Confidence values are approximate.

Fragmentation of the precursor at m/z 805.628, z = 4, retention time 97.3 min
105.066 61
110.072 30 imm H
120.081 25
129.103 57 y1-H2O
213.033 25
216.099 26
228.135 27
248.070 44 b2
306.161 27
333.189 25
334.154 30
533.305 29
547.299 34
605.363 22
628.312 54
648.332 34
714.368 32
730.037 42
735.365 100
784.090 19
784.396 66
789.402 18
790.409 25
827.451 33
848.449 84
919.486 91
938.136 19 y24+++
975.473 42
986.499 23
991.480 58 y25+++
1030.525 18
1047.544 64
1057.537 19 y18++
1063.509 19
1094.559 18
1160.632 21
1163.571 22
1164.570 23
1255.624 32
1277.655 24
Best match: SC[Carbamidomethyl]C[Carbamidomethyl]DYALHVDITHWNDSVKQEVQSLSK
Reliability: 60%
Neutral mass: 3218.483 Da
Probable co-eluting peptide: KVEEEVINDQALQALSDSLGTR, charge 3, m/z 805.75; its peaks: 333.189 -> y3; 533.305 -> y5; 648.332 -> y6; 714.368 -> b6; 735.365 -> y7; 827.451 -> b7; 848.449 -> y8; 919.486 -> y9; 1047.544 -> y10; 1160.632 -> y11; 1255.624 -> b11

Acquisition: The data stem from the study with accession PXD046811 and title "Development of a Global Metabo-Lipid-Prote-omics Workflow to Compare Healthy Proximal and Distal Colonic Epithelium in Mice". The sample analysed here came from Mus musculus. Sample details: genotype: wild type; health: healthy. Proteolytic enzyme: trypsin. Mass spectrometer: Q Exactive HF-X. Fragmentation method: HCD.